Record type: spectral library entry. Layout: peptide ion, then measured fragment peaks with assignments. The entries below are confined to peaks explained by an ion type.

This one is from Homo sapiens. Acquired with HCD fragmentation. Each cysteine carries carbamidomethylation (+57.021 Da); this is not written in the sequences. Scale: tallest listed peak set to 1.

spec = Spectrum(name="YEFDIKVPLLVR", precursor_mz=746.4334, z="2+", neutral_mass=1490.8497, x=[120.0808, 136.0755, 175.1186, 185.1650, 197.1287, 201.1231, 211.1438, 213.1595, 229.1186, 242.1855, 263.1024, 265.1177, 274.1874, 293.1126, 324.2276, 341.2534, 374.1333, 376.1871, 392.1443, 412.7885, 440.1829, 469.3318, 526.8455, 555.2076, 580.3866, 597.4079, 600.3787, 640.3017, 664.9022, 668.2936, 696.4752, 824.5703, 877.4421, 895.4548, 937.6555, 1052.6816, 1199.7505], ab=[0.252, 0.577, 0.282, 0.103, 0.044, 0.202, 0.045, 0.047, 0.076, 0.088, 0.105, 0.572, 0.038, 0.824, 0.045, 0.050, 0.075, 0.099, 0.071, 0.045, 0.059, 0.108, 0.051, 0.339, 0.048, 1.000, 0.360, 0.067, 0.068, 0.063, 0.588, 0.784, 0.044, 0.114, 0.352, 0.254, 0.219], ann=["F immonium", "Y immonium", "y1", "internal-LV-CO", "internal-VP", "internal-DI-CO", "internal-PL", "internal-LV", "internal-DI", "internal-IK", "internal-FD", "a2", "y2", "b2", "internal-PLL", "internal-IKV", "internal-EFD-H2O", "internal-FDI", "internal-EFD", "y7²⁺", "b3", "y8²⁺", "y9²⁺", "b4", "y5-NH3", "y5", "y10²⁺", "a5", "y11²⁺", "b5", "y6", "y7", "b7-H2O", "b7", "y8", "y9", "y10"])
Confidence: very strong

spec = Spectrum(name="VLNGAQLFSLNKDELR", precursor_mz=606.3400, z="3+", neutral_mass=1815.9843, x=[120.0821, 172.0732, 175.1206, 185.1666, 200.1051, 213.1618, 228.1366, 243.1113, 257.1267, 288.2057, 371.1702, 417.2493, 532.2772, 561.3068, 617.8511, 618.3480, 660.3770, 672.8681, 673.3696, 681.8794, 717.3973, 745.9075, 746.4092, 774.4154, 794.4171, 802.9302, 850.9609, 851.4651, 859.4761, 859.9744, 887.5032, 974.5351, 1121.6079, 1234.6915, 1362.7600], ab=[0.154, 0.100, 0.113, 1.000, 0.042, 0.316, 0.064, 0.177, 0.086, 0.193, 0.097, 0.143, 0.097, 0.154, 0.080, 0.105, 0.147, 0.046, 0.162, 0.138, 0.090, 0.309, 0.311, 0.176, 0.185, 0.803, 0.070, 0.093, 0.174, 0.204, 0.120, 0.437, 0.390, 0.212, 0.076], ann=["F immonium", "internal-NG", "y1", "a2", "internal-AQ", "b2", "internal-LN", "internal-NGA", "internal-GAQ", "y2", "internal-NGAQ", "y3", "y4", "y9²⁺", "y10²⁺", "y10²⁺ 13C", "y5", "y11-H2O²⁺", "y11-NH3²⁺", "y11²⁺", "y12²⁺", "y13²⁺", "y13²⁺ 13C", "y6", "y14-NH3²⁺", "y14²⁺", "y15-NH3²⁺", "y15-NH3²⁺ 13C", "y15²⁺", "y15²⁺ 13C", "y7", "y8", "y9", "y10", "y11"])
Confidence: very strong

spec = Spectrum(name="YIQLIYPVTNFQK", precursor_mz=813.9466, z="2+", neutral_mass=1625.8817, x=[120.0806, 129.1020, 136.0753, 147.1122, 197.1274, 199.1801, 214.1546, 216.0972, 227.1747, 242.1493, 249.1588, 258.1439, 277.1537, 355.2329, 390.2357, 405.2118, 412.2166, 422.2411, 473.2749, 490.2973, 500.2849, 501.2708, 518.2958, 536.2800, 559.2863, 603.3864, 631.3815, 637.3287, 666.8665, 687.3446, 816.4253, 833.4484, 978.5010, 979.4846, 996.5114, 1109.5939, 1222.6754, 1333.7195, 1350.7371], ab=[0.060, 0.048, 0.212, 0.062, 0.051, 0.106, 0.103, 0.119, 0.091, 0.183, 0.377, 0.048, 0.220, 0.187, 0.064, 0.811, 0.042, 0.071, 0.060, 0.068, 0.051, 0.071, 0.435, 0.075, 0.063, 0.043, 0.088, 0.206, 0.064, 0.044, 0.056, 0.917, 0.051, 0.073, 1.000, 0.369, 0.217, 0.065, 0.048], ann=["F immonium", "y1-H2O", "Y immonium", "y1", "internal-PV", "internal-LI-CO", "internal-IQ-CO", "internal-TN", "internal-LI", "internal-IQ", "a2", "y2-NH3", "b2", "internal-IQL", "internal-LIY", "b3", "internal-PVTN", "y3", "internal-IYPV", "a4", "b4-H2O", "b4-NH3", "b4", "y4", "internal-PVTNF", "a5", "b5", "y5", "y11-H2O²⁺", "internal-PVTNFQ", "y7-NH3", "y7", "y8-H2O", "y8-NH3", "y8", "y9", "y10", "y11-NH3", "y11"])
Confidence: very strong

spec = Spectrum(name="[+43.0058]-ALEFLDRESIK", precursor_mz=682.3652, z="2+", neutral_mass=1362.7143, x=[120.0809, 129.1023, 130.0863, 147.1130, 200.1395, 215.1391, 228.1343, 243.1341, 260.1971, 347.2287, 357.1770, 504.2450, 504.2793, 559.7964, 568.8003, 625.3431, 632.3726, 673.8516, 729.3911, 730.3757, 747.4000, 842.4678, 860.4836, 989.5445, 1000.4768, 1007.5526, 1017.4995, 1076.5360, 1086.5239, 1087.5104, 1104.5322, 1118.5846, 1136.5961, 1189.6208, 1200.5883, 1217.6185, 1249.6816], ab=[0.090, 0.279, 0.369, 0.494, 0.123, 0.139, 0.703, 0.295, 0.104, 0.123, 0.417, 0.067, 0.214, 0.077, 0.145, 0.171, 0.366, 0.235, 0.060, 0.056, 0.372, 0.063, 0.659, 0.068, 0.065, 1.000, 0.055, 0.076, 0.082, 0.169, 0.118, 0.234, 0.709, 0.149, 0.068, 0.060, 0.108], ann=["F immonium", "y1-H2O", "y1-NH3", "y1", "a2", "internal-LE-CO", "b2", "internal-LE", "y2", "y3", "b3", "b4", "y8²⁺", "y9-H2O²⁺", "y9²⁺", "y10²⁺", "y5", "precursor-NH3²⁺", "y6-H2O", "y6-NH3", "y6", "y7-H2O", "y7", "y8-H2O", "b8-NH3", "y8", "b8", "a9", "b9-H2O", "b9-NH3", "b9", "y9-H2O", "y9", "a10", "b10-NH3", "b10", "y10"])
Confidence: very strong

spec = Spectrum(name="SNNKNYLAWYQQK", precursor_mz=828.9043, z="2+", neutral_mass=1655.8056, x=[101.0698, 129.1027, 136.0759, 147.1122, 159.0911, 257.1582, 275.1707, 385.2193, 386.2036, 403.2286, 420.1872, 478.2061, 549.2675, 566.2921, 752.3710, 806.3815, 823.4072, 936.4992, 1099.5629], ab=[0.097, 0.245, 0.272, 0.179, 0.237, 0.224, 0.342, 0.385, 0.653, 0.380, 0.100, 0.124, 0.123, 1.000, 0.715, 0.138, 0.721, 0.403, 0.239], ann=["Q immonium", "y1-H2O", "Y immonium", "y1", "W immonium", "y2-H2O", "y2", "y3-H2O", "y3-NH3", "y3", "internal-YQQ", "internal-WYQ", "y4-NH3", "y4", "y5", "y6-NH3", "y6", "y7", "y8"])
Confidence: strong